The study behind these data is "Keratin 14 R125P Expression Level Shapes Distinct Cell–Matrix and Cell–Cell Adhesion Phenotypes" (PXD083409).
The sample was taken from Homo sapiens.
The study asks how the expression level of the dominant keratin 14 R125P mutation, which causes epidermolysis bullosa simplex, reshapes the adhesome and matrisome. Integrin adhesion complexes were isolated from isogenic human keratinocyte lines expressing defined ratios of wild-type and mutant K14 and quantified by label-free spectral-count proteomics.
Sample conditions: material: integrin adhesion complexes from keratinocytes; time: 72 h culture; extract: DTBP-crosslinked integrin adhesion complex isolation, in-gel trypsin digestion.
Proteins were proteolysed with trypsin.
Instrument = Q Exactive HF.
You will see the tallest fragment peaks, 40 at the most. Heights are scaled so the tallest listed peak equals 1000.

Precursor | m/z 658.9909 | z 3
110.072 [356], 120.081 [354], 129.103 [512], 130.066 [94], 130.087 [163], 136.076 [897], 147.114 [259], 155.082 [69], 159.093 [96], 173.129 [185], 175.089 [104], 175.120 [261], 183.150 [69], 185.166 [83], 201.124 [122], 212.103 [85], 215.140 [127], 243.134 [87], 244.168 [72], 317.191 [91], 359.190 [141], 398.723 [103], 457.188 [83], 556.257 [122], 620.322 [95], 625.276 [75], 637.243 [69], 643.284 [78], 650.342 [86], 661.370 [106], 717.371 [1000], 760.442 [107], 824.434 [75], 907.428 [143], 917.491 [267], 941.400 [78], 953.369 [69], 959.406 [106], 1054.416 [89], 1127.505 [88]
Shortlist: {"HTAM[Oxidation]VSW[Oxidation]GGVSIPNSPFR": 0.35}
Neutral mass: 1973.951 Da
Assignments: 175.120 = y(1), 620.322 = y(5), 717.371 = y(6), 359.190 = y(6)^2, 917.491 = y(8), 457.188 = b(4), 556.257 = b(5), 643.284 = b(6), 959.406 = b(9), 625.276 = b(6)-H2O, 941.400 = b(9)-H2O, 1127.505 = b(11)-H2O, 173.129 = int. SI-CO, 201.124 = int. SI, 212.103 = int. PN, 110.072 = Imm-H, 120.081 = Imm-F, 159.093 = Imm-W